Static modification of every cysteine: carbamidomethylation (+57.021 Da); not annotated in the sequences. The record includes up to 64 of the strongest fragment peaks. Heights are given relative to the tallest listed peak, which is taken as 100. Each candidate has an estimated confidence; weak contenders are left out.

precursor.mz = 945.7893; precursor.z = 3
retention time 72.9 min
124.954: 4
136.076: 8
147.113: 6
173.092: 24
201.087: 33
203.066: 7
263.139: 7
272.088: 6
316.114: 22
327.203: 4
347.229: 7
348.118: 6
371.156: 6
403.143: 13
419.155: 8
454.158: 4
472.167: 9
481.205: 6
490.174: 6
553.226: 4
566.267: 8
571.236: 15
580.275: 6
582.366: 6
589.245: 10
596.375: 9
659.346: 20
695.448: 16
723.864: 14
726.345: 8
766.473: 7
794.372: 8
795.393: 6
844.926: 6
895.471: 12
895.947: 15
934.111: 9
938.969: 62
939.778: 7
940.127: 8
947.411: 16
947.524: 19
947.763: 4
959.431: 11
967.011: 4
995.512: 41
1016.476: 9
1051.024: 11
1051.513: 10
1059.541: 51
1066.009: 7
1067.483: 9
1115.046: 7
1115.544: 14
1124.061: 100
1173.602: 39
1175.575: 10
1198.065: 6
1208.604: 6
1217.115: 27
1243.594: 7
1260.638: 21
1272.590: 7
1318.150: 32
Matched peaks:
y1 +K: 147.113
y3 +SI: 347.229
y11 2+: 659.346
y12 2+ +E: 723.864
y14 2+ +EI: 844.926
y16 2+ +ST: 938.969
y17 2+ +L: 995.512
y18 2+ +Q: 1059.541
y19 2+ +E: 1124.061
y20 2+ +V: 1173.602
y21 2+ +S: 1217.115
y22 2+ +S: 1260.638
y23 2+ +D: 1318.150
b2 +AE: 201.087
b3 +D: 316.114
b4 +S: 403.143
b5 +S: 490.174
b6 +V: 589.245
b9 +EQL: 959.431
y18-NH3 2+: 1051.024
y19-H2O 2+: 1115.046
y19-NH3 2+: 1115.544
y21-NH3 2+: 1208.604
b5-H2O: 472.167
b6-H2O: 571.236
a2: 173.092
prec-H2O 3+: 939.778
int(DS): 203.066
First choice: AEDSSVEQLSTEIEPSREESWVSIK
Estimated confidence: 99%
Molecular formula: C120H191N31O48; Monoisotopic mass: 2834.3458 Da; Precursor mass error: +0.1 ppm; Share of listed intensity explained: 68%; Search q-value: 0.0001; Organism: Rattus norvegicus; Residues whose order the peaks leave open: A1-E2, S10-T11, E12-I13, P15-V22, S23-I24

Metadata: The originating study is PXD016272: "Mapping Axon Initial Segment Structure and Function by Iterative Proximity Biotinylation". Source organism: Rattus norvegicus. Recorded for this sample: strain: Sprague-Dawley; material: primary hippocampal neurons; extract: streptavidin pull-down of biotinylated proteins. Digestion: trypsin. MS/MS fragmentation: HCD.